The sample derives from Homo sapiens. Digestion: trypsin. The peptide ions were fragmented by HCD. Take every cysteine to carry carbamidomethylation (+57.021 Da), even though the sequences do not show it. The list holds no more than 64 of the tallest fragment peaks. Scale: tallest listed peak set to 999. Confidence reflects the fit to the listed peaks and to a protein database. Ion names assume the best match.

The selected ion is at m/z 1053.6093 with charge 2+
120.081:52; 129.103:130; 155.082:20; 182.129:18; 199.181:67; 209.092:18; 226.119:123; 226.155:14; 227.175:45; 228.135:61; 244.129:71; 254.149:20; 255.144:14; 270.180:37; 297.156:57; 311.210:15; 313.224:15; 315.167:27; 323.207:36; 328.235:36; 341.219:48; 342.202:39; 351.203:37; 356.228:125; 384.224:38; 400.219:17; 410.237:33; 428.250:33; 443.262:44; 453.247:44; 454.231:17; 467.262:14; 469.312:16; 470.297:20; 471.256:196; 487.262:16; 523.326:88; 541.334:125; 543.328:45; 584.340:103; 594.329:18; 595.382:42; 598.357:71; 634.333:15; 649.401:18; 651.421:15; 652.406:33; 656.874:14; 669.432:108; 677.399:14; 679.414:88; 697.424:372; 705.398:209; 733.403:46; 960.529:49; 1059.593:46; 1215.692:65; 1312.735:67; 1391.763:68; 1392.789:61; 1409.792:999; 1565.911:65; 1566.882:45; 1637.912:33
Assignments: y5 = 487.262; y6 = 634.333; y7 = 733.403; y9 = 960.529; y10 = 1059.593; y12 = 1215.692; y13 = 1312.735; y13(2+) = 656.874; y14 = 1409.792; y14(2+) = 705.398; b2 = 227.175; b3 = 342.202; b4 = 470.297; b5 = 541.334; b6 = 598.357; b7 = 697.424; y2-NH3 = 255.144; b5-H2O = 523.326; b7-H2O = 679.414; a2 = 199.181; a7 = 669.432; PG internal = 155.082; NI internal = 228.135; DK internal = 244.129; GVP internal = 254.149; DKA internal = 315.167; GVPP internal = 351.203; KAGV internal = 356.228; LDKA internal = 428.250; PGVVN internal = 467.262; Imm-F = 120.081
Interpretation: LLDKAGVPPGVVNIVFGTGPR (confident)
PTMs: none; Calculated monoisotopic mass: 2105.1997 Da; Explained intensity: 67%; Backbone bonds with an ion: 13 of 20; Taxon: Homo sapiens; Residues the ladder does not order: G10-V11, N13-I14, G17-R21